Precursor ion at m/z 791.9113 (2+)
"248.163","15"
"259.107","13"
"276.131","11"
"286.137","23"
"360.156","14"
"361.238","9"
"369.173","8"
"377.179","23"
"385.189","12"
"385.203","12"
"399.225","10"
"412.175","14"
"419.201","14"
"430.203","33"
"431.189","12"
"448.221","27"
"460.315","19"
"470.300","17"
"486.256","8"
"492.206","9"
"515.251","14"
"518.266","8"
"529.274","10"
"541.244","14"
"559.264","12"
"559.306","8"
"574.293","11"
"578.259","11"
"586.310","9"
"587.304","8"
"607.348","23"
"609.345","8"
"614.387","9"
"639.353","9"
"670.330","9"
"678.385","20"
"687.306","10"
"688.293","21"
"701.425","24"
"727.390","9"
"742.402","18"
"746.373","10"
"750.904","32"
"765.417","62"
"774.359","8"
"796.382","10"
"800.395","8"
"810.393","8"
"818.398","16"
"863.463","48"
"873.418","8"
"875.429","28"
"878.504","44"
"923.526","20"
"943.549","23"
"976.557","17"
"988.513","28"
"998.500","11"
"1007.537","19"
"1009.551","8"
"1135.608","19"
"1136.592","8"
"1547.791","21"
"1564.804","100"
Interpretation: QFTAQEISAM[+15.9949]VLTK
Estimated confidence: 99%
Elemental formula: C69H115N17O23S; Precursor mass error: +0.5 ppm; Explained intensity: 41%; Measured neutral mass: 1581.808 Da
Explained peaks:
m/z 248.163: y2
m/z 361.238: y3
m/z 460.315: y4
m/z 607.348: y5
m/z 678.385: y6
m/z 765.417: y7
m/z 878.504: y8
m/z 1007.537: y9
m/z 1135.608: y10
m/z 276.131: b2
m/z 377.179: b3
m/z 448.221: b4
m/z 818.398: b7
m/z 614.387: y6-64
m/z 943.549: y9-64
m/z 559.306: y10-18(2+)
m/z 259.107: b2-17
m/z 360.156: b3-17
m/z 430.203: b4-18
m/z 431.189: b4-17
m/z 687.306: b6-18
m/z 688.293: b6-17
m/z 800.395: b7-18

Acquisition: The sample under study is from Schizosaccharomyces pombe 927. Digestion of the proteins employed trypsin. Acquisition was done on timsTOF Pro.